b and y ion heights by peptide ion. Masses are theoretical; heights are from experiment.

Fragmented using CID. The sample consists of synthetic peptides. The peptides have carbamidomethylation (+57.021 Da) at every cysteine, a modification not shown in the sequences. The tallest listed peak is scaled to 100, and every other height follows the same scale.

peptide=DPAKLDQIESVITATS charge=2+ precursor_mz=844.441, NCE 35
284.124 2 b3
379.182 8 y4
412.219 8 b4
492.266 15 y5
525.303 5 b5
549.277 1 b10^2+
591.335 5 y6
598.812 10 b11^2+
640.330 9 b6
655.354 13 b12^2+
678.367 12 y7
705.877 30 b13^2+
738.401 4 y14^2+
741.396 42 b14^2+
768.389 17 b7
786.928 13 y15^2+
791.920 100 b15^2+
807.409 20 y8
881.473 26 b8
920.494 8 y9
1010.515 18 b9
1048.552 6 y10
1097.547 10 b10
1196.616 41 b11
1276.663 2 y12
1309.700 40 b12
1404.758 2 y13
1410.747 9 b13
1481.785 4 b14

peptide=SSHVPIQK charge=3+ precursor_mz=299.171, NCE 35
147.113 5 y1
175.071 1 b2
206.103 8 b4^2+
243.158 37 y4^2+
254.629 100 b5^2+
275.171 12 y2
292.692 12 y5^2+
311.171 5 b6^2+
312.130 23 b3
361.221 6 y6^2+
375.201 3 b7^2+
388.255 8 y3
404.737 33 y7^2+
411.199 14 b4
485.308 23 y4
508.251 5 b5

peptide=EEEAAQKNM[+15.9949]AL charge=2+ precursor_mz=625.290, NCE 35
203.139 6 y2
259.092 4 b2
350.174 9 y3
360.689 2 y6^2+
388.135 11 b3
393.685 2 b7^2+
431.726 2 y8^2+
450.707 2 b8^2+
459.172 11 b4
464.217 18 y4
496.247 13 y9^2+
524.224 40 b9^2+
530.209 21 b5
559.743 89 b10^2+
560.769 11 y10^2+
592.312 100 y5
658.268 35 b6
720.371 57 y6
786.363 12 b7
791.408 46 y7
862.445 27 y8
900.406 6 b8
991.488 13 y9
1047.441 13 b9

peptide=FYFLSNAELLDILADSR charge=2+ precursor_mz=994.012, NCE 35
311.139 8 b2
377.178 14 y3
448.215 34 y4
458.207 17 b3
561.299 54 y5
571.292 8 b4
572.814 2 y10^2+
658.324 6 b5
674.383 28 y6
708.870 2 y13^2+
765.412 2 y14^2+
772.366 7 b6
789.410 100 y7
838.946 10 y15^2+
843.404 19 b7
902.494 60 y8
920.478 5 y16^2+
972.446 18 b8
1015.578 50 y9
1085.530 20 b9
1144.621 66 y10
1198.614 30 b10
1215.658 32 y11
1313.641 19 b11
1329.701 31 y12
1416.733 51 y13
1426.725 22 b12
1529.817 14 y14
1539.809 18 b13
1610.846 9 b14
1676.885 4 y15
1725.873 5 b15
1812.905 2 b16

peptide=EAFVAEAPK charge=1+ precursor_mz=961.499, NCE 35
315.203 18 y3
348.155 17 b3
444.245 21 y4
447.224 29 b4
515.282 48 y5
518.261 27 b5
614.351 22 y6
647.304 50 b6
718.341 100 b7
761.419 18 y7
815.393 9 b8
832.456 21 y8

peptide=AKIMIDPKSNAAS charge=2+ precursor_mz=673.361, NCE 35
200.139 11 b2
313.223 27 b3
385.217 2 b7^2+
395.190 3 y8^2+
444.264 34 b4
449.199 3 y5
517.253 2 y10^2+
549.802 4 b10^2+
557.348 100 b5
573.795 2 y11^2+
577.294 10 y6
585.321 18 b11^2+
620.840 81 b12^2+
637.842 8 y12^2+
674.347 8 y7
769.428 3 b7
789.374 65 y8
897.523 10 b8
902.458 45 y9
984.555 3 b9
1033.498 69 y10
1098.598 4 b10
1146.582 75 y11
1169.635 5 b11

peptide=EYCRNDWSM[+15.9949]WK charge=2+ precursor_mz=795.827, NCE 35
333.192 13 y2
480.228 6 y3
567.260 13 y4
609.245 8 b4
649.774 13 y9^2+
722.774 6 b10^2+
723.288 8 b5
731.306 36 y10^2+
753.339 68 y5
838.315 100 b6
868.366 4 y6
982.409 8 y7
1024.394 23 b7
1111.426 9 b8
1258.462 26 b9
1298.541 2 y9
1444.541 13 b10

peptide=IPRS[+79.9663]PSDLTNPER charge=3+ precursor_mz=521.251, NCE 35
175.119 11 y1
184.126 1 b3^2+
201.111 9 y3^2+
211.144 3 b2
258.132 7 y4^2+
304.162 6 y2
308.656 9 y5^2+
316.152 2 b5^2+
359.668 7 b6^2+
365.198 15 y6^2+
367.245 2 b3
401.214 100 y3
417.181 69 b7^2+
422.712 7 y7^2+
466.228 18 y8^2+
473.723 28 b8^2+
514.754 10 y9^2+
515.257 68 y4
534.244 3 b4
581.269 21 b10^2+
598.253 3 y10^2+
616.305 73 y5
629.795 3 b11^2+
631.296 3 b5
676.304 26 y11^2+
694.316 5 b12^2+
718.328 6 b6
724.830 38 y12^2+
729.389 19 y6
833.355 25 b7
844.416 9 y7
946.439 8 b8
1047.487 1 b9
1161.530 1 b10

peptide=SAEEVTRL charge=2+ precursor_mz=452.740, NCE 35
132.102 3 y1
159.076 21 b2
288.203 34 y2
373.706 48 y6^2+
387.193 100 b7^2+
389.251 59 y3
409.224 7 y7^2+
417.162 21 b4
488.319 41 y4
516.230 21 b5
617.362 48 y5
746.404 34 y6
773.379 34 b7

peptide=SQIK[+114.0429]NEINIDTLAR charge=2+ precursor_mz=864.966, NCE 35
246.156 4 y2
329.182 10 b3
359.240 5 y3
458.267 3 y8^2+
460.288 36 y4
521.270 1 b8^2+
571.320 21 b4
575.315 64 y5
577.812 1 b9^2+
635.325 2 b10^2+
685.363 9 b5
685.849 2 b11^2+
688.399 30 y6
700.878 54 y11^2+
742.391 1 b12^2+
757.420 100 y12^2+
777.910 2 b13^2+
802.442 90 y7
814.405 17 b6
821.450 18 y13^2+
915.526 59 y8
927.489 26 b7
1041.532 10 b8
1044.568 31 y9
1154.616 29 b9
1158.611 95 y10
1269.643 16 b10
1370.691 5 b11
1400.749 24 y11
1483.775 9 b12
1513.833 4 y12
1554.812 8 b13

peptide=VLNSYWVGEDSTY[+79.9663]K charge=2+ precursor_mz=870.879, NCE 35
327.203 2 b3
390.142 8 y2
414.235 4 b4
440.160 1 y7^2+
491.190 5 y3
577.298 9 b5
578.222 16 y4
582.734 1 y9^2+
664.266 4 y10^2+
693.249 15 y5
707.782 4 y11^2+
763.377 17 b6
764.803 20 y12^2+
821.345 16 y13^2+
822.292 16 y6
862.446 100 b7
879.313 58 y7
919.467 3 b8
978.382 35 y8
1048.510 5 b9
1163.537 5 b10
1164.461 64 y9
1250.569 2 b11
1327.524 9 y10
1351.616 1 b12
1414.556 6 y11
1528.599 3 y12
1594.646 3 b13

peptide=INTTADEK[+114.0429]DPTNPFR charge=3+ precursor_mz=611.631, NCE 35
228.134 10 b2
317.669 1 y5^2+
329.182 4 b3
366.195 38 y6^2+
419.240 14 y3
423.709 5 y7^2+
430.230 3 b4
494.241 8 b8^2+
501.267 5 b5
533.283 19 y4
544.778 15 y8^2+
551.754 15 b9^2+
600.281 100 b10^2+
634.331 5 y5
650.804 2 b11^2+
666.813 16 y10^2+
702.331 11 y11^2+
707.826 4 b12^2+
731.383 28 y6
745.336 4 b7
752.855 27 y12^2+
803.379 89 y13^2+
829.886 2 b14^2+
846.410 7 y7
860.400 19 y14^2+
987.474 2 b8
1102.501 5 b9